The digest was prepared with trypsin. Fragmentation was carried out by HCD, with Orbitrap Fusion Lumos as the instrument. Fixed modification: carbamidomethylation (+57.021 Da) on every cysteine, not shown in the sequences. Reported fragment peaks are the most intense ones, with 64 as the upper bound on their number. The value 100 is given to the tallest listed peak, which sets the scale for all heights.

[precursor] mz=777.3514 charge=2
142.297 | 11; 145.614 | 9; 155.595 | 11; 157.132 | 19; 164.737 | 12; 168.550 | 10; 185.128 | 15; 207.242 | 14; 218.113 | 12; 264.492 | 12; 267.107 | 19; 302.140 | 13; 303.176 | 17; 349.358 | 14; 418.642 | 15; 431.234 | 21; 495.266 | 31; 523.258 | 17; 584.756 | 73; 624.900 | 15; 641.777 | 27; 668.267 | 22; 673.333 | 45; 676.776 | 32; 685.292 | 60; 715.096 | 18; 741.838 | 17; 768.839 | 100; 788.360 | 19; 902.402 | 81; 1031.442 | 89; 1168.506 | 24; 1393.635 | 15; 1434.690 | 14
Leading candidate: ALSNHENDNQQQR, 99%
Modifications: none; Chemical formula: C60H96N24O25; Error: -6.2 ppm; Intensity explained: 77%; Bond coverage: 10 of 12; Residues whose order the peaks leave open: N9-Q10, Q12-R13
Peak identities: a2 at 157.132 | b2 at 185.128 | int(HE) at 267.107 | y2 at 303.176 | y3 at 431.234 | a5 at 495.266 | b5 at 523.258 | y9^2 at 584.756 | y10^2 at 641.777 | y5 at 673.333 | y11-NH3^2 at 676.776 | y11^2 at 685.292 | y12^2 at 741.838 | parent-NH3^2 at 768.839 | y6 at 788.360 | y7 at 902.402 | y8 at 1031.442 | y9 at 1168.506